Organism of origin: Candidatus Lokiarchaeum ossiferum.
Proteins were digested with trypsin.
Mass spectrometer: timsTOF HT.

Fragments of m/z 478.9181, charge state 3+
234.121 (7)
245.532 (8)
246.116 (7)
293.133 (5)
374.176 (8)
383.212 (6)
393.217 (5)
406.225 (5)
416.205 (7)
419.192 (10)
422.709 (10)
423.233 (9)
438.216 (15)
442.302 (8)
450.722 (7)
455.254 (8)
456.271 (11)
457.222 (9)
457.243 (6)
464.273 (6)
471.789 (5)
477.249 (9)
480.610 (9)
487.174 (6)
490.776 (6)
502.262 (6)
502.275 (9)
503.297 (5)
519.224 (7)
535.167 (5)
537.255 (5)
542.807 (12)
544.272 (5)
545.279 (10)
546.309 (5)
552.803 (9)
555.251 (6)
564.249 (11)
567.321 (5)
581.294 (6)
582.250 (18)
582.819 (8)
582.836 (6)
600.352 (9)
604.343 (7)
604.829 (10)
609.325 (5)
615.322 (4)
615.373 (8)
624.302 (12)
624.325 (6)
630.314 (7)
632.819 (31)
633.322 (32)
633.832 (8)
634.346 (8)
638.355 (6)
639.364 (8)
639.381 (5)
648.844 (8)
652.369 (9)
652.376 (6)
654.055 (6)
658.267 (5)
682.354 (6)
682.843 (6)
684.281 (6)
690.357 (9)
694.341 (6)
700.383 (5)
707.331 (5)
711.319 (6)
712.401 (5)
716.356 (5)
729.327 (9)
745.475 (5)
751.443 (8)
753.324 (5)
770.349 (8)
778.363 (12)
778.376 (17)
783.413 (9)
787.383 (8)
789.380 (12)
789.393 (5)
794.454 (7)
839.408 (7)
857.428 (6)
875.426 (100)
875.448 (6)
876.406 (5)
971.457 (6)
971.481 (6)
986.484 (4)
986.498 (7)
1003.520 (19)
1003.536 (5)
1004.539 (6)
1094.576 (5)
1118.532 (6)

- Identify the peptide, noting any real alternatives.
  AVNFKPSFSYFK
Reliability: 99%
Alternative assignments: n/a

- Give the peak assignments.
  419.192 is int. PSFS; 438.216 is y7++; 457.243 is y3; 502.262 is y8++; 544.272 is y4; 582.250 is int. PSFSY; 624.302 is y10-NH3++; 632.819 is y10++; 633.322 is y10++ isotope; 639.364 is b6-H2O; 682.354 is y11++; 778.376 is y6; 875.426 is y7; 986.498 is y8-NH3; 1003.520 is y8

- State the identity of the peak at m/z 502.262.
  m/z 502.262 is y8++: the last 8 residues (KPSFSYFK), charge 2+.

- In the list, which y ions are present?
  y3, y4, y6, y7, y8, y10 and y11.

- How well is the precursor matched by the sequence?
  Against the calculated m/z of 478.9187, the error is -1.3 ppm.

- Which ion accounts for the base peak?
  It is y7 at m/z 875.426: the last 7 residues (PSFSYFK), charge 1+.